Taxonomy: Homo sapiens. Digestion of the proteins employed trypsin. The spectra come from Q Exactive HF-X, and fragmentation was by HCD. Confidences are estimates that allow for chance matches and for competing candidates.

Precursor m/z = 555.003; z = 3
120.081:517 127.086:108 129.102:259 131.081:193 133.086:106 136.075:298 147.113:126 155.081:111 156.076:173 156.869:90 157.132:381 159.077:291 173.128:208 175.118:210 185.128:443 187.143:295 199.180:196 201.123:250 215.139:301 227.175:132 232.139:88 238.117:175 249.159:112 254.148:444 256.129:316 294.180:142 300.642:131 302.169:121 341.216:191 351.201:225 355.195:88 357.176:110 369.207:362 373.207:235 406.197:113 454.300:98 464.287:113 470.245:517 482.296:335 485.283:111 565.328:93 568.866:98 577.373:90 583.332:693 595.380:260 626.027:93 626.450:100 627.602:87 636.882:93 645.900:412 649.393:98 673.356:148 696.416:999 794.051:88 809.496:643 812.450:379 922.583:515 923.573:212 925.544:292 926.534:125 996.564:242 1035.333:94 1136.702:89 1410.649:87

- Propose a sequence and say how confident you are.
  ASITPGTILIILTGRH
Match confidence: very high, 99%
Runners-up: none found

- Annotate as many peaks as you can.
  156.076,y1
470.245,y4
583.332,y5
696.416,y6
809.496,y7
922.583,y8
1136.702,y10
568.866,y10^2
645.900,y12^2
159.077,b2
373.207,b4
565.328,y5-18
636.882,y12-18^2
254.148,b3-18
355.195,b4-18
131.081,a2
238.117,int TPG-18
256.129,int TPG
302.169,int SIT
357.176,int TPGT
482.296,int PGTIL
595.380,int PGTILI

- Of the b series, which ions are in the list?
  b2 and b4.

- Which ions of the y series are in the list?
  y1, y4, y5, y6, y7, y8, y10 and y12.